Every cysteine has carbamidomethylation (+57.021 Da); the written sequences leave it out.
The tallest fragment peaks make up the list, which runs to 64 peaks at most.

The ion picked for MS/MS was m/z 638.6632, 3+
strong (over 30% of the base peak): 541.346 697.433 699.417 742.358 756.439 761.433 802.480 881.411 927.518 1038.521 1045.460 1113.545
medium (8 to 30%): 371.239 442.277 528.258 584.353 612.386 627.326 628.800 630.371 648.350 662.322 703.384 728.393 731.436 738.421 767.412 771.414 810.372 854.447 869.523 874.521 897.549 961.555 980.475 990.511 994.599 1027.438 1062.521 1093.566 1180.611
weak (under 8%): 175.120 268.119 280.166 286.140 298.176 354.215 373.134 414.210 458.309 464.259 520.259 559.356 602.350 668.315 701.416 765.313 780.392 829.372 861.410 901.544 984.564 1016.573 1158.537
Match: HLYNVDSTDLGSAVAPVR
Certainty: 0.99
Chemical formula: C83H132N24O28 | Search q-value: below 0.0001 | Protein: CHCH domain-containing protein (BN1205_032990, B9PT44) | Location: 112-129 | Precursor neutral mass: 1912.968 Da | Stretches of unproven order: H1-Y3, S7-T8, P16-V17
Peak annotations:
- y1, 175.120
- int(DLG), 286.140
- y3-NH3, 354.215
- y3, 371.239
- b3, 414.210
- y4, 442.277
- b4, 528.258
- y5, 541.346
- y6, 612.386
- b5, 627.326
- y7, 699.417
- y8-H2O, 738.421
- b6, 742.358
- y8, 756.439
- y9, 869.523
- y10, 984.564
- b9-H2O, 1027.438
- b9, 1045.460
- b10, 1158.537

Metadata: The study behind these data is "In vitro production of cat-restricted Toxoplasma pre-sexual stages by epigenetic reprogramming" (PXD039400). The study's record names Homo sapiens and Toxoplasma gondii RH. The sample: strain: RH AP2XII-1 mAID / AP2XI-2 mAID; material: infected human foreskin fibroblast cells; genotype: AP2XII-1 and AP2XI-2 conditional double knockdown (auxin-inducible degron); treatment: indole-3-acetic acid (AP2 depletion); time: 48 h; medium: DMEM with 10% fetal bovine serum. Enzyme: trypsin. Spectrometer: Q Exactive HF.